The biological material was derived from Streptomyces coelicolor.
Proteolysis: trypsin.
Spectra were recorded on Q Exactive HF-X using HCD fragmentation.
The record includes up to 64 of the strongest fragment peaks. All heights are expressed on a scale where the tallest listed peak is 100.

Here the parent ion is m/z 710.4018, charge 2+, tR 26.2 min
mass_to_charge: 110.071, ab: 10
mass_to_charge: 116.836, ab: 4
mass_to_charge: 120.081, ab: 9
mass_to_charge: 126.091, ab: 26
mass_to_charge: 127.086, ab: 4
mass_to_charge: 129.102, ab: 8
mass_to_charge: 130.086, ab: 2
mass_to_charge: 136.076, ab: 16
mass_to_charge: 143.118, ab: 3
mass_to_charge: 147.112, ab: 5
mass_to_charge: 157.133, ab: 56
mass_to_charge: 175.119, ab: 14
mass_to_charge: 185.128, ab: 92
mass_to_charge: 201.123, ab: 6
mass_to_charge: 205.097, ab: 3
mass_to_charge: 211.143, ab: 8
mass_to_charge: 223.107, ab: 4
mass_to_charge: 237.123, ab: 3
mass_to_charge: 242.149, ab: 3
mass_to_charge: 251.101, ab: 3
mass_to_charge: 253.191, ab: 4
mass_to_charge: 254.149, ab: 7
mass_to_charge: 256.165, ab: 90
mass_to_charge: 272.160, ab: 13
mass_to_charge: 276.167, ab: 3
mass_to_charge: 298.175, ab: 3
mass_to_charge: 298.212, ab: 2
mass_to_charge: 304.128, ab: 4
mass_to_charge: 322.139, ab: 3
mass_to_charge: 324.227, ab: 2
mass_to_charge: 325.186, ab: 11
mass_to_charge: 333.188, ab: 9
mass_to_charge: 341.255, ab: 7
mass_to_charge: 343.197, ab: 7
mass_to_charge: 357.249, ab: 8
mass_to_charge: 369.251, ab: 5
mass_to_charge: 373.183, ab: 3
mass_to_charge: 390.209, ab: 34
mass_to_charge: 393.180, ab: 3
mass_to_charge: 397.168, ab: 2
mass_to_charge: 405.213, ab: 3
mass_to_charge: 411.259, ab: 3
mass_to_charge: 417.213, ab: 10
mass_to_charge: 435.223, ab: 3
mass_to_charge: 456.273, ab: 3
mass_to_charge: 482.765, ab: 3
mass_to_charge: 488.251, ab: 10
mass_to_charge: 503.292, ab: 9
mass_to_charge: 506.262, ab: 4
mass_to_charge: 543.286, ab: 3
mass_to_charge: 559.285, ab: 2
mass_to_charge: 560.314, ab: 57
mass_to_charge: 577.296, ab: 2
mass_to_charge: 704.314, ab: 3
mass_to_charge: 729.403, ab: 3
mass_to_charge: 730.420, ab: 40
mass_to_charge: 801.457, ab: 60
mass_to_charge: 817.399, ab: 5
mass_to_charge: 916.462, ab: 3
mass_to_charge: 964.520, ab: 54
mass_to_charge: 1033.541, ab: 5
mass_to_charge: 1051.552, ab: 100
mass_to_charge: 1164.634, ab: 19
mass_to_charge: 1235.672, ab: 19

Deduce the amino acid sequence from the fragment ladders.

Precursor: m/z 710.4018; charge: 2+; neutral mass: 1418.789 Da.

The y ladder begins at 19.018 (water plus a proton) and is read from the C-terminus:
y1 175.119: +156.101 = R
y2 276.167: +101.048 = T
y3 333.188: +57.021 = G
y4 390.209: +57.021 = G
y5 503.292: +113.083 = L/I
y6 560.314: +57.022 = G
y? 730.420: +170.106 = possibly A + V, or G + L/I
y? 801.457: +71.037 = A
y? 964.520: +163.063 = Y
y? 1051.552: +87.032 = S
y? 1164.634: +113.082 = L/I
y? 1235.672: +71.038 = A
From: last y ion; to: whole peptide (MH+); difference: 184.12 = possibly A + L/I

The b-ion series, read from the N-terminus, with a start of 1.007 (one proton):
b2 185.128: +184.121 = possibly A + L/I
b3 256.165: +71.037 = A
b4 369.251: +113.086 = L/I

What the steps support is {184.121}ALSYA{170.106}GLGGTR; they leave the rest open. Leu and Ile weigh the same, so both are written L.

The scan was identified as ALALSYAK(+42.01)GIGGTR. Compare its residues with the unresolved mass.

- AL: calculated 184.121, observed 184.121
- K(+42.01): calculated 170.106, observed 170.106
The whole peptide comes to 1418.788 Da, against 1418.789 measured.

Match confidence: 99%
Peak assignments: 175.119 y1, 276.167 y2, 333.188 y3, 390.209 y4, 503.292 y5, 560.314 y6, 730.420 y7, 801.457 y8, 964.520 y9, 482.765 y9^2, 1051.552 y10, 1164.634 y11, 1235.672 y12, 185.128 b2, 256.165 b3, 369.251 b4, 373.183 y4-NH3, 543.286 y6-NH3, 1033.541 y10-H2O, 157.133 a2, 341.255 a4, 201.123 int(LS), 223.107 int(SY-CO), 242.149 int(AK(+42.01)), 251.101 int(SY), 254.149 int(ALS-H2O), 272.160 int(ALS), 298.212 int(LAL), 304.128 int(SYA-H2O), 322.139 int(SYA), 405.213 int(YAK(+42.01)), 435.223 int(ALSY), 126.091 immonium K(ac)-NH3, 136.076 immonium Y, 143.118 immonium K(ac)